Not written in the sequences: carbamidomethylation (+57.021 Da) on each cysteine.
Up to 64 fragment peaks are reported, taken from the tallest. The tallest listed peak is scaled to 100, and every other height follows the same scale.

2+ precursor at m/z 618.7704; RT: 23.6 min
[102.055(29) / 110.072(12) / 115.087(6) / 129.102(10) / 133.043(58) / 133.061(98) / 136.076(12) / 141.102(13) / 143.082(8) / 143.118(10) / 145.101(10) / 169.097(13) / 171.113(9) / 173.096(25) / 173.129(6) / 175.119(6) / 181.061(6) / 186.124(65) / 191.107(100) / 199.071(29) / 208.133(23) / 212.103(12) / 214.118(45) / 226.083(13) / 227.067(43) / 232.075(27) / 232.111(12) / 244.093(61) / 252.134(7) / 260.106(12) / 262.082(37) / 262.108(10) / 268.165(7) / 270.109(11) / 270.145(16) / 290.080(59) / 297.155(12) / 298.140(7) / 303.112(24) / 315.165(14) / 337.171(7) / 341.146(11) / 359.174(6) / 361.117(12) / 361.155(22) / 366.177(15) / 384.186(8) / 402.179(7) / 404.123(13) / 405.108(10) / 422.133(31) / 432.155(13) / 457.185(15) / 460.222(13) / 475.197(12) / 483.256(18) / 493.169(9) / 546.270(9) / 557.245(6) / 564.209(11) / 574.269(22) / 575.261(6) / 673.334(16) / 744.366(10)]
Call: NVTCVVAACEN
ID confidence: very strong
Chemical formula: C48H81N15O19S2
Calculated mass: 1235.5275 Da
Precursor mass error: -1.0 ppm
Share of listed intensity explained: 52%
Backbone bonds with an ion: 9 of 10
Measured neutral mass: 1235.526 Da
Residues whose order the peaks leave open: N1-V2
Matched peaks:
[102.055(29) (imm(E)) / 110.072(12) (?) / 115.087(6) (?) / 129.102(10) (?) / 133.043(58) (imm(C(cam))) / 133.061(98) (y1) / 136.076(12) (?) / 141.102(13) (?) / 143.082(8) (?) / 143.118(10) (?) / 145.101(10) (?) / 169.097(13) (?) / 171.113(9) (?) / 173.096(25) (?) / 173.129(6) (?) / 175.119(6) (?) / 181.061(6) (?) / 186.124(65) (a2) / 191.107(100) (?) / 199.071(29) (?) / 208.133(23) (?) / 212.103(12) (?) / 214.118(45) (b2) / 226.083(13) (?) / 227.067(43) (?) / 232.075(27) (?) / 232.111(12) (?) / 244.093(61) (y2-H2O) / 252.134(7) (?) / 260.106(12) (?) / 262.082(37) (?) / 262.108(10) (y2) / 268.165(7) (?) / 270.109(11) (?) / 270.145(16) (?) / 290.080(59) (?) / 297.155(12) (b3-H2O) / 298.140(7) (b3-NH3) / 303.112(24) (int(AAC)) / 315.165(14) (b3) / 337.171(7) (?) / 341.146(11) (?) / 359.174(6) (int(CVV)) / 361.117(12) (int(ACE)) / 361.155(22) (int(VTC)) / 366.177(15) (?) / 384.186(8) (?) / 402.179(7) (int(VAAC)) / 404.123(13) (y3-H2O) / 405.108(10) (y3-NH3) / 422.133(31) (y3) / 432.155(13) (int(AACE)) / 457.185(15) (b4-H2O) / 460.222(13) (int(VTCV)) / 475.197(12) (b4) / 483.256(18) (?) / 493.169(9) (y4) / 546.270(9) (a5) / 557.245(6) (b5-NH3) / 564.209(11) (y5) / 574.269(22) (b5) / 575.261(6) (?) / 673.334(16) (b6) / 744.366(10) (b7)]

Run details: Cleaved with trypsin. Instrument used: Q Exactive HF. Fragmentation used: HCD.